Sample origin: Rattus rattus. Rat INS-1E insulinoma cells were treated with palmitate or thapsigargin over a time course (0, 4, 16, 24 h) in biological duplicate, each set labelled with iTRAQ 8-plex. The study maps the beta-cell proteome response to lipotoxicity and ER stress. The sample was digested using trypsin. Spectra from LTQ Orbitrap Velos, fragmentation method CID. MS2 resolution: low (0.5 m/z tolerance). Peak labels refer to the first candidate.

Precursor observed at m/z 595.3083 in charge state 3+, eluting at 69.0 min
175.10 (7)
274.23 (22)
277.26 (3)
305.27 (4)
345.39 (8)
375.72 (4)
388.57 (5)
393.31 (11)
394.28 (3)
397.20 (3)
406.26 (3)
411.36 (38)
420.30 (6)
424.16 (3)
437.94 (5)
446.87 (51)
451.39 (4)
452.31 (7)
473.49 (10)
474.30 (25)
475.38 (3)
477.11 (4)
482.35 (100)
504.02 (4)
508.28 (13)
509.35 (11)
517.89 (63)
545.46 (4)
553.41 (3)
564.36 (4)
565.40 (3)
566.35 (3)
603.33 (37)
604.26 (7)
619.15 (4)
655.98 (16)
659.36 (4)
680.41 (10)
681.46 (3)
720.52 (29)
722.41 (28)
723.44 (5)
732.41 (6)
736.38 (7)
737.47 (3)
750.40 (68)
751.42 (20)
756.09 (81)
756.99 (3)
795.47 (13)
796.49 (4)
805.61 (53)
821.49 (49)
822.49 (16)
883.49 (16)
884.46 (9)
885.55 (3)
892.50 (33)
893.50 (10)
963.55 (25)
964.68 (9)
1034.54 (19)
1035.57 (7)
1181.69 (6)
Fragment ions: 175.10 y1 +R, 274.23 y2 +V, 345.39 y3 +A, 474.30 y4 +E, 603.33 y5 +E, 750.40 y6 +F, 375.72 y6^2, 411.36 y7^2 +A, 446.87 y8^2 +A, 420.30 b1 +[+304.2054]-D, 722.41 b4 +STN, 1034.54 b8, 517.89 b8^2, 1181.69 b9 +F, 655.98 b10^2 +E, 720.52 b11^2 +E, 756.09 b12^2 +A, 805.61 b13^2 +V, 732.41 y6-H2O, 473.49 b7-H2O^2 or y9-H2O^2, 482.35 y9^2 or b7^2, 821.49 y7 or b5, 892.50 y8 or b6, 963.55 y9 or b7, 475.38 y4 iso1, 604.26 y5 iso1, 723.44 b4 iso1, 751.42 y6 iso1, 1035.57 b8 iso1
Ranked matches:
1. [+304.2054]-DSTNVAAAFEEAVR [0.99]
Formula: C69[13C]7H122N21[15N]O27
Error: -1.4 ppm
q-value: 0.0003
Measured neutral mass: 1782.903 Da